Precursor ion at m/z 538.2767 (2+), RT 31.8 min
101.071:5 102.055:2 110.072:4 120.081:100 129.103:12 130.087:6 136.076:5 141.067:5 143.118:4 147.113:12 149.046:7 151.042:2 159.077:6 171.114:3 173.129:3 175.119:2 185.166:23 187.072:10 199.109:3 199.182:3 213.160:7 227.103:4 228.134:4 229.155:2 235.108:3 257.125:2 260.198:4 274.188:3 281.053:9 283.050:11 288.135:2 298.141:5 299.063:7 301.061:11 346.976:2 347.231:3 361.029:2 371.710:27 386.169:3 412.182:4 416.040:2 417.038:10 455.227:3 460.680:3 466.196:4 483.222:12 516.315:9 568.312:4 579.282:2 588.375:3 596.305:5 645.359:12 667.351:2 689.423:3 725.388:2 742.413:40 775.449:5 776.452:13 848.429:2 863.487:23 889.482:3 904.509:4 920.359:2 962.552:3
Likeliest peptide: ADFPEANAIK, probability 0.99
Elemental formula: C48H74N12O16; Theoretical neutral mass: 1074.5346 Da; Precursor mass error: +4.0 ppm; Matched intensity: 56%; Bond coverage: 6 of 9; Measured neutral mass: 1074.539 Da; Termini: one end was not made by the enzyme; Residues whose order the peaks leave open: A1-D2, A6-A8
Peak assignments: 102.06 is imm(E), 120.08 is imm(F), 129.10 is y1-H2O, 130.09 is y1-NH3, 147.11 is y1, 159.08 is a2, 187.07 is b2, 199.11 is internal PE-CO, 227.10 is internal PE, 257.13 is internal ANA, 260.20 is y2, 298.14 is internal PEA, 371.71 is y7++, 386.17 is internal EANA, 412.18 is internal PEAN, 483.22 is internal PEANA, 516.32 is y5, 596.31 is internal PEANAI, 645.36 is y6, 725.39 is y7-NH3, 742.41 is y7, 889.48 is y8

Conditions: Sample from Saccharomyces cerevisiae. Proteins were subjected to digestion with trypsin. The experiment used HCD for fragmentation.